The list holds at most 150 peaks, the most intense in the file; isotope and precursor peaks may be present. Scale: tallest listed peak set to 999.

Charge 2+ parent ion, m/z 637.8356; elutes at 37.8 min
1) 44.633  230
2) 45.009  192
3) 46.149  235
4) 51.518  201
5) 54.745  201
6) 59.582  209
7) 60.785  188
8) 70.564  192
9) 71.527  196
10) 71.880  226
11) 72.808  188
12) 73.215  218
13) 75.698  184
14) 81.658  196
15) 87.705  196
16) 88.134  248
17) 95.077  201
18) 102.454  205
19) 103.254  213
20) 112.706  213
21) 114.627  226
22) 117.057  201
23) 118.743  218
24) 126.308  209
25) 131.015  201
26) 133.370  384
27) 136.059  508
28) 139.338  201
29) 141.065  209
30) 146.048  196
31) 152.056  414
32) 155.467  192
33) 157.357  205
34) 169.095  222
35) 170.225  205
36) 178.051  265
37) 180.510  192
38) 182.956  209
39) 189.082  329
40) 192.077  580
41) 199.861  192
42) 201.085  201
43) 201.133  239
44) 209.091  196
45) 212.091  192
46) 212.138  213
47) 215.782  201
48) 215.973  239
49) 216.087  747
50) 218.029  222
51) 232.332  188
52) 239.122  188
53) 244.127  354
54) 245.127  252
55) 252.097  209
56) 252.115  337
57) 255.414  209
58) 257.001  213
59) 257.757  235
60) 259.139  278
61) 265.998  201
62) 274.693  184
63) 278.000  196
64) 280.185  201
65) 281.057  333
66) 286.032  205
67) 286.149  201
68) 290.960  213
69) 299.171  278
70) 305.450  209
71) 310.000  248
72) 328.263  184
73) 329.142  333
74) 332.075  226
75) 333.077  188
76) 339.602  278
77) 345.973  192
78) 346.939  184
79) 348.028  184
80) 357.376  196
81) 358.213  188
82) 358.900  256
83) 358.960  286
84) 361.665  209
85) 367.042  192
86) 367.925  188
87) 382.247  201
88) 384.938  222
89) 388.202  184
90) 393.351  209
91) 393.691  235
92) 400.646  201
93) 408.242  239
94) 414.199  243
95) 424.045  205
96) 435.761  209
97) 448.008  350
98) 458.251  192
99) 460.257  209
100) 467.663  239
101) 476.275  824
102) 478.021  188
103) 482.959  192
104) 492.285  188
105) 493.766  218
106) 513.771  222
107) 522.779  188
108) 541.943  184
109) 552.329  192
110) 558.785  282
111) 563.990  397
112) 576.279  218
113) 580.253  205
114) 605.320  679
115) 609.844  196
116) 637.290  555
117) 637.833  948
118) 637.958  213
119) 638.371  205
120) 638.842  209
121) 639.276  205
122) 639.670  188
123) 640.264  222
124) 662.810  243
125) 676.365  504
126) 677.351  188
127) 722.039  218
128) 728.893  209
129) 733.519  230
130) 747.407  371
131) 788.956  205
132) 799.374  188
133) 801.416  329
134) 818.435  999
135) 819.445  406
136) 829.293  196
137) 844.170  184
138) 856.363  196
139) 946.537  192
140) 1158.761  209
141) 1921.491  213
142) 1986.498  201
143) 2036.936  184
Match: AAADKAAAELTSR (prob. 0.99)
Formula: C52H91N17O20 | Precursor error: -4.7 ppm | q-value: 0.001 | From protein: CBM20 domain-containing protein (CHLRE_12g492750v5, A0A2K3D1W5) | Measured neutral mass: 1273.657 Da | Residues the ladder does not order: A1-D4, L10-R13
Peaks accounted for: y8 at 818.435, prec^2 at 637.833, y4 at 476.275, y5 at 605.320, y6 at 676.365, y8 13C at 819.445, y7 at 747.407, b4 at 329.142, y8-NH3 at 801.416, y2-NH3 at 245.127, y9 at 946.537, b9 at 799.374

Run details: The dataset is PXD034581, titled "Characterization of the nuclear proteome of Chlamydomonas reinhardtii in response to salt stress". Sample origin: Chlamydomonas reinhardtii. Recorded for this sample: strain: CC-503 cw92 mt+; material: cells; extract: nuclear proteins; medium: TAP medium; time: 24 h. Digestion enzyme: trypsin. Acquired on maXis.